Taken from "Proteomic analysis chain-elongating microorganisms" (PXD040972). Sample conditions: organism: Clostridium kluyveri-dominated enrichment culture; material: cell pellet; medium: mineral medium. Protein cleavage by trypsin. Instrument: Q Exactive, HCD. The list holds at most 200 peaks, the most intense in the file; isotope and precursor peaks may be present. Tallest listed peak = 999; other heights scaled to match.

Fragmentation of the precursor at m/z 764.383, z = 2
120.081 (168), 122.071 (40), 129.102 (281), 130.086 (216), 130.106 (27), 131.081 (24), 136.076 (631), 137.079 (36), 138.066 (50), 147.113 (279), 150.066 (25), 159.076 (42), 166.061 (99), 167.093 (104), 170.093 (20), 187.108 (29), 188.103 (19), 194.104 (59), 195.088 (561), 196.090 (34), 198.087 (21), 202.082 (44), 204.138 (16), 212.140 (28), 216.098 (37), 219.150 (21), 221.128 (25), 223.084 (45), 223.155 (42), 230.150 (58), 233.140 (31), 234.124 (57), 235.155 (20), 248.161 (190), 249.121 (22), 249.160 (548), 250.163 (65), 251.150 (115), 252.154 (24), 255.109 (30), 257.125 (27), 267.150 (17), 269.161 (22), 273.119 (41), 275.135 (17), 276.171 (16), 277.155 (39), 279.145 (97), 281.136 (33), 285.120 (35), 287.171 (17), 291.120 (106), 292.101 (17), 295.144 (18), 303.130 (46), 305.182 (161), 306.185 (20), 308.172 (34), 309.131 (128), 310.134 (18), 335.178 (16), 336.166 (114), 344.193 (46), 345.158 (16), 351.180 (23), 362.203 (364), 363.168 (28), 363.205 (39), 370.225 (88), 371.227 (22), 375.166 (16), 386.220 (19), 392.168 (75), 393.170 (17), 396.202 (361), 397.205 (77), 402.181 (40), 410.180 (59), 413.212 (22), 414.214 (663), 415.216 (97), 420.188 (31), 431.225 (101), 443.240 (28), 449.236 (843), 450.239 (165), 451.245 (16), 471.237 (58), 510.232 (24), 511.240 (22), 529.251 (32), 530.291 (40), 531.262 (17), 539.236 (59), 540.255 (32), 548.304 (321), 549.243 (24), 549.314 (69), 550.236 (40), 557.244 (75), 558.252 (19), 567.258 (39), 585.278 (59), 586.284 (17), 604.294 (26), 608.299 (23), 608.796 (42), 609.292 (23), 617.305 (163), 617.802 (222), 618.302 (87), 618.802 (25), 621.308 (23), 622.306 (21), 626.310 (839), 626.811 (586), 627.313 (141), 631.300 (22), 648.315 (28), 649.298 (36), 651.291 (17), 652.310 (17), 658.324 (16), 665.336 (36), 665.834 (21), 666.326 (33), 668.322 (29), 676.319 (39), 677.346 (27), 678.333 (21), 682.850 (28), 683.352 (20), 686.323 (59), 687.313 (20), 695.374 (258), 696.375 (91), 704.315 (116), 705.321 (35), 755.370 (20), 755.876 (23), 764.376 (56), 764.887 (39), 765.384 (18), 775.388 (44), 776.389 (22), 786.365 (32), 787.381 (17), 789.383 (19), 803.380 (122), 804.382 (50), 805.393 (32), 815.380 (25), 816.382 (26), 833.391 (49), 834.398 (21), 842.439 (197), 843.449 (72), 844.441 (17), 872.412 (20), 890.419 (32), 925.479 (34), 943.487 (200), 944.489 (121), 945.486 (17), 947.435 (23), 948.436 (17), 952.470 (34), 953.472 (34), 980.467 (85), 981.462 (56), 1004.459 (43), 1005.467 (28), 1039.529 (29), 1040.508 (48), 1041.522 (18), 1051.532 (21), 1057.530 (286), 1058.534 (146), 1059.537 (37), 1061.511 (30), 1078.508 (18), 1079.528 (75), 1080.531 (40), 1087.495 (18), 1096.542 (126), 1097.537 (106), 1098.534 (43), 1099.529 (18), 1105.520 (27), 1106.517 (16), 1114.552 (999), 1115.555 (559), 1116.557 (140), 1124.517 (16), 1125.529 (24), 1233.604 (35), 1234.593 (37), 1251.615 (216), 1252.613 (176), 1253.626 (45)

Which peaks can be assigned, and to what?
ion	m/z
y11	1114.55
y5	449.24
y12^2	626.31
b3	414.21
Y immonium	136.08
y12^2 iso1	626.81
HG internal	195.09
y11 iso1	1115.56
a2	249.16
y4	362.20
b3-H2O	396.20
y6	548.30
y10	1057.53
y1-H2O	129.10
y1	147.11
y7	695.37
y12-NH3^2	617.80
y12	1251.62
y1-NH3	130.09
y9	943.49
y8	842.44
y2	248.16
y12 iso1	1252.61
F immonium	120.08
y5 iso1	450.24
y12-H2O^2	617.31
y3	305.18
y10 iso1	1058.53
y12^2 iso2	627.31
y11 iso2	1116.56
HGN internal	309.13
y11-H2O	1096.54
y9 iso1	944.49
IH internal	251.15
y11-H2O iso1	1097.54
HG-CO internal	167.09
y5-H2O	431.23
b3 iso1	415.22
y7 iso1	696.38
y12-NH3^2 iso1	618.30
b8	980.47
b3-H2O iso1	397.21
b9	1079.53
y8 iso1	843.45
a2 iso1	250.16
b5	585.28
b6	686.32
HGNT internal	410.18
b4	471.24
y2-H2O	230.15
b8 iso1	981.46
b7	833.39
y10-NH3	1040.51
y4-H2O	344.19
SGGT internal	303.13
y12 iso2	1253.63
SGG internal	202.08
y11-H2O iso2	1098.53
IH-CO internal	223.16
GT internal	159.08
GNT internal	273.12
y6-H2O	530.29
b9 iso1	1080.53
b2	277.16
y4 iso1	363.21
NT internal	216.10
y10 iso2	1059.54
y12-NH3	1234.59
Y immonium iso1	137.08
y12-H2O	1233.60
HG internal iso1	196.09
y9-H2O	925.48
a8 iso1	953.47
a8	952.47
IHG internal	308.17
GNTF internal	420.19
GNT-H2O internal	255.11
b9-H2O	1061.51
y10-H2O	1039.53
b6-H2O	668.32
VS internal	187.11
a4	443.24
y13^2	682.85
NTF internal	363.17
y1-H2O iso1	130.11
b7-H2O iso1	816.38
y12-NH3^2 iso2	618.80
b7-H2O	815.38
TF-CO internal	221.13
NTFF internal	510.23
IH internal iso1	252.15
GT-CO internal	131.08
precursor-NH3^2	755.88
TF internal	249.12
y8-NH3^2	413.21
NT-H2O internal	198.09
b7 iso1	834.40
a9	1051.53
y13^2 iso1	683.35
y3 iso1	306.19
NT-CO internal	188.10
a3	386.22
HGN internal iso1	310.13
y11-H2O iso3	1099.53
FF internal	295.14
FF-CO internal	267.15
y9 iso2	945.49
b5 iso1	586.28
y3-H2O	287.17
b9-H2O^2	531.26
y5 iso2	451.25
NTF-H2O internal	345.16

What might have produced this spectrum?
YIHGNTFFVSGGTK
Chance of being right: 99%

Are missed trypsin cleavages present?
Missed sites: 0.

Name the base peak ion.
m/z 1114.552 corresponds to y11, i.e. the last 11 residues (GNTFFVSGGTK), charge 1+.

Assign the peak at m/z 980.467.
That peak, m/z 980.467, is b8: the first 8 residues (YIHGNTFF), charge 1+.

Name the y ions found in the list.
y1, y2, y3, y4, y5, y6, y7, y8, y9, y10, y11, y12 and y13.